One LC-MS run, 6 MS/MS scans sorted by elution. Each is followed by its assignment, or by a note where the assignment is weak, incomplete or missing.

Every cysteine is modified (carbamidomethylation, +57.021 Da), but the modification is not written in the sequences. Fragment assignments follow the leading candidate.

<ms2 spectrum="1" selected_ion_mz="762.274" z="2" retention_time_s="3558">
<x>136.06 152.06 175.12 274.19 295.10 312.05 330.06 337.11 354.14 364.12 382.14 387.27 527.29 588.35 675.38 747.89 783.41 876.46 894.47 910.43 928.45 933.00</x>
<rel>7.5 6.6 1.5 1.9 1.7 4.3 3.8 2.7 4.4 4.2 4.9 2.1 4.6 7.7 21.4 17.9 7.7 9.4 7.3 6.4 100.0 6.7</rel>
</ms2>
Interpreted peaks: 175.12 is y1 | 274.19 is y2 | 387.27 is y3 | 588.35 is y6 | 675.38 is y7 | 295.10 is b3-H3PO4 | 382.14 is b4-H3PO4
ID: [-17.0265]-QNS[+79.9663]SS[+79.9663]SDSGGSIVR
Confidence in the match: long shot
Other contenders: [-17.0265]-QNS[+79.9663]SSS[+79.9663]DSGGSIVR [long shot]; [-17.0265]-QNSS[+79.9663]SS[+79.9663]DSGGSIVR [long shot]; [-17.0265]-QNSS[+79.9663]S[+79.9663]SDSGGSIVR [long shot]
The site of the modification is ambiguous.
Protein: Epidermal growth factor receptor kinase substrate 8 (Eps8, Q08509)

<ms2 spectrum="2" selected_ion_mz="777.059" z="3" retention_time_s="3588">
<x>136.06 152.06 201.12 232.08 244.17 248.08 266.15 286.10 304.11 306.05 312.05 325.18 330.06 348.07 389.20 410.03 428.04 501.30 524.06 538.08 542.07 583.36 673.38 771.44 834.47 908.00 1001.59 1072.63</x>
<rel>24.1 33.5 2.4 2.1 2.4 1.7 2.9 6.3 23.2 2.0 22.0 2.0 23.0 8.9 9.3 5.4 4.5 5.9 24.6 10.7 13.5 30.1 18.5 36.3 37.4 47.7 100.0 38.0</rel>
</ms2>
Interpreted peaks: 244.17 is y2 | 583.36 is y5 | 1001.59 is y9 | 501.30 is y9++ | 1072.63 is y10 | 673.38 is y13++ | 771.44 is y15++ | 304.11 is b3 | 834.47 is y17-H3PO4++ | 908.00 is y18-H3PO4++ | 286.10 is b3-H2O | 201.12 is internal VT
ID: TSDIFGS[+79.9663]PVTATAPLAHPNKPK
Confidence in the match: very likely
Modifications: phosphorylation on S7
Matched intensity: 65%
Protein: Jupiter microtubule associated homolog 2 (Jpt2, Q6PGH2)

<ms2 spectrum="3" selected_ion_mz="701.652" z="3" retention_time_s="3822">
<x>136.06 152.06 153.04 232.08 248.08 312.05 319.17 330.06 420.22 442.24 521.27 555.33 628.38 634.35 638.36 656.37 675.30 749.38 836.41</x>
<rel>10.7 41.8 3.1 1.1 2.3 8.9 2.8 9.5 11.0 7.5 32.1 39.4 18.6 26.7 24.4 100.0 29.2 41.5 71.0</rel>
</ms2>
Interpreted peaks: 319.17 is y3 | 420.22 is y4 | 521.27 is y5 | 634.35 is y6 | 749.38 is y7 | 836.41 is y8 | 442.24 is b4 | 555.33 is b5 | 656.37 is b6 | 675.30 is y13-H3PO4++ | 638.36 is b6-H2O | 628.38 is a6
ID: RDGLLTPSMS[+79.9663]ESDLTTSGR
Confidence in the match: toss-up
Other contenders: RDGLLTPS[+79.9663]MSESDLTTSGR [toss-up]
The site of the modification is ambiguous.
Protein: Tyrosine-protein phosphatase non-receptor type 21 (Ptpn21, Q62136)

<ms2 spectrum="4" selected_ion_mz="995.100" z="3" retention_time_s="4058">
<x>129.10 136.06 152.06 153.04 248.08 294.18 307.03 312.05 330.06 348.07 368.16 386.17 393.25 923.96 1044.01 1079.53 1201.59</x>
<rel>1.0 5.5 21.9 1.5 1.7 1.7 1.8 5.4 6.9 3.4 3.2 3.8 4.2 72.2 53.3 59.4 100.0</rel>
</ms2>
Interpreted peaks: 294.18 is y2 | 393.25 is y3 | 923.96 is y17++ | 129.10 is y1-H2O | 1044.01 is y20-H3PO4++ | 1079.53 is y21-H3PO4++ | 1201.59 is y23-H3PO4++ | 386.17 is b5-H3PO4
ID: TGTGS[+79.9663]PFAGNS[+79.9663]PAREGEQDAGSLKDVFK
Confidence in the match: toss-up
Other contenders: TGT[+79.9663]GSPFAGNS[+79.9663]PAREGEQDAGSLKDVFK [long shot]
The site of the modification is ambiguous.

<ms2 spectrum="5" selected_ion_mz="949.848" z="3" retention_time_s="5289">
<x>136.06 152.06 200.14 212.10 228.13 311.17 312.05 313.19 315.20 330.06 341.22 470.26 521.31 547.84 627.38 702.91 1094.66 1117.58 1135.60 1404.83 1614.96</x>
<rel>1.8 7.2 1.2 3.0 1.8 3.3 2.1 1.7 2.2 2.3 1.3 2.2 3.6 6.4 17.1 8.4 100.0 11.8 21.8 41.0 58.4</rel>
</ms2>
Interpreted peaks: 315.20 is y3 | 627.38 is y6 | 1094.66 is y11 | 547.84 is y11++ | 1404.83 is y14 | 702.91 is y14++ | 1614.96 is y16 | 228.13 is b2 | 341.22 is b3 | 470.26 is b4 | 1135.60 is b11-H3PO4 | 200.14 is a2 | 212.10 is internal PN | 311.17 is internal PNV | 313.19 is internal PSK | 521.31 is internal PLPNV
ID: NLLEIS[+79.9663]GPETVPLPNVPSVALPSKPAK
Confidence in the match: likely
Other contenders: NLLEISGPET[+79.9663]VPLPNVPSVALPSKPAK [long shot]
The site of the modification is ambiguous.
Protein: Charged multivesicular body protein 4b (Chmp4b, Q9D8B3)

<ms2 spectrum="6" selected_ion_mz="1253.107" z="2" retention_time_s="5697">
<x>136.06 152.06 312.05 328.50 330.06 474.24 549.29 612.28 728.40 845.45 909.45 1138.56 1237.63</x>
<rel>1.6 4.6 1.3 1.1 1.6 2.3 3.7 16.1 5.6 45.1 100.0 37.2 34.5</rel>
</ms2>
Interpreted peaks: 612.28 is y5 | 909.45 is y8 | 1138.56 is y10 | 1237.63 is y11 | 845.45 is y8-CH4SO | 728.40 is b7-H3PO4
ID: LLDFGS[+79.9663]LSNLQVTQPTVGM[+15.9949]NFK
Confidence in the match: toss-up
Other contenders: LLDFGSLS[+79.9663]NLQVTQPTVGM[+15.9949]NFK [long shot]
The site of the modification is ambiguous.

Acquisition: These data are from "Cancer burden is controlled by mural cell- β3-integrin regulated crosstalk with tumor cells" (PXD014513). Derived from Mus musculus. The sample: extract: TiO2 phosphopeptide enrichment. The protease used was trypsin. The experiment used Q Exactive Plus as its mass spectrometer.